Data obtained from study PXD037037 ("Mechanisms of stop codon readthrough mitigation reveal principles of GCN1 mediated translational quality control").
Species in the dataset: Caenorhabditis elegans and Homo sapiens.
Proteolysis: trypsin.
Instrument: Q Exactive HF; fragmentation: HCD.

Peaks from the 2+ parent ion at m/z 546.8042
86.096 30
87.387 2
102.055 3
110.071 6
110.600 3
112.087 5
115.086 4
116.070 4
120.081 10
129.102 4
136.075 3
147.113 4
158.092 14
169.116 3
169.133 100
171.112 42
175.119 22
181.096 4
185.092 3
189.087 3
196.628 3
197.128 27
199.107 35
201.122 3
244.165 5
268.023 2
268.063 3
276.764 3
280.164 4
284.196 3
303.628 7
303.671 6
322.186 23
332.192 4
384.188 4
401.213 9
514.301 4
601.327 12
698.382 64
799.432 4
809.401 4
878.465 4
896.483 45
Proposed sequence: PVPTPSLPER
How sure: almost certain
Mods: none | Chemical formula: C49H81N13O15 | Calculated monoisotopic mass: 1091.5975 Da | Explained intensity: 80% | Bond coverage: 7 of 9 | Taxon: Homo sapiens | Peptide ends: one end was not made by the enzyme
Peak labels: 169.133 a2, 698.382 y6, 896.483 y8, 171.112 internal PT-28, 199.107 internal PT, 86.096 imm L/I, 197.128 b2, 175.119 y1, 158.092 y1-17, 601.327 y5, 401.213 y3, 112.087 imm R-17, 181.096 internal PT-18, 384.188 y3-17, 799.432 y7, 878.465 y8-18, 514.301 y4, 102.055 imm E, 185.092 internal PS, 201.122 internal SL